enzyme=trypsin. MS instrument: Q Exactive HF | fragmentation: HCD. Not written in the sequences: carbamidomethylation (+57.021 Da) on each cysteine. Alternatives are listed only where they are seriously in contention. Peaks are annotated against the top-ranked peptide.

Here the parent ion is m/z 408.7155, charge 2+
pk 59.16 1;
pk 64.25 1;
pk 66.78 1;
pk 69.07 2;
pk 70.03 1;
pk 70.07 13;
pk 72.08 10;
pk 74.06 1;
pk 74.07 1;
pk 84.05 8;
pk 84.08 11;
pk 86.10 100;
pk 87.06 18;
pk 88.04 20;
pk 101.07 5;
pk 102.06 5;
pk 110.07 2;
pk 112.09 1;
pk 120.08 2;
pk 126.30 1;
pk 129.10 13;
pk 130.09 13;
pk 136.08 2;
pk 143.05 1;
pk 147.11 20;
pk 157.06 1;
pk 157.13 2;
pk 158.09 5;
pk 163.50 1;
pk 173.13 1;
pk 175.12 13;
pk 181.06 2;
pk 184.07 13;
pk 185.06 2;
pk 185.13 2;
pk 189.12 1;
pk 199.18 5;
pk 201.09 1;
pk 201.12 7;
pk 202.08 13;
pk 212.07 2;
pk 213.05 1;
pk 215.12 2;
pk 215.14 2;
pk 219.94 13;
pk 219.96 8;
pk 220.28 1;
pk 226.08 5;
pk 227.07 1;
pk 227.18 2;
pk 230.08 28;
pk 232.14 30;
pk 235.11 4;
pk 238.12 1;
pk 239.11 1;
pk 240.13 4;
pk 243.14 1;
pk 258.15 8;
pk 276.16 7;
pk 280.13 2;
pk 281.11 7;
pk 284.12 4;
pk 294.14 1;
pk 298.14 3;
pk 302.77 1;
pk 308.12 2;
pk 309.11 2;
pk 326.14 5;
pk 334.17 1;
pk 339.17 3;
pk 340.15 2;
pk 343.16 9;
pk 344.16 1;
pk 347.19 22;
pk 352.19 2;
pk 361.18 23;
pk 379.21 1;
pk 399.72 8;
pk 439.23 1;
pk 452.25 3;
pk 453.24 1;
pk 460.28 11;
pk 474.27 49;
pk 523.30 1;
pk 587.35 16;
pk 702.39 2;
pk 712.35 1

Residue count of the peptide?
7 residues.

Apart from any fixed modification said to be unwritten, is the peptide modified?
No, nothing to report.

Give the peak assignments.
84.05 imm(E-H2O), 86.10 imm(L/I), 87.06 a(1), 88.04 imm(D), 102.06 imm(E), 112.09 imm(R-NH3), 158.09 y(1)-NH3, 175.12 y(1), 199.18 internal-IL-CO, 202.08 a(2), 212.07 b(2)-H2O, 213.05 b(2)-NH3, 215.12 y(2)-NH3, 215.14 internal-LE-CO, 227.18 internal-IL, 230.08 b(2), 232.14 y(2), 243.14 internal-LE, 326.14 b(3)-NH3, 343.16 b(3), 344.16 y(3)-NH3, 361.18 y(3), 474.27 y(4), 587.35 y(5), 702.39 y(6)

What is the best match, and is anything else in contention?
- NDILEGR 0.99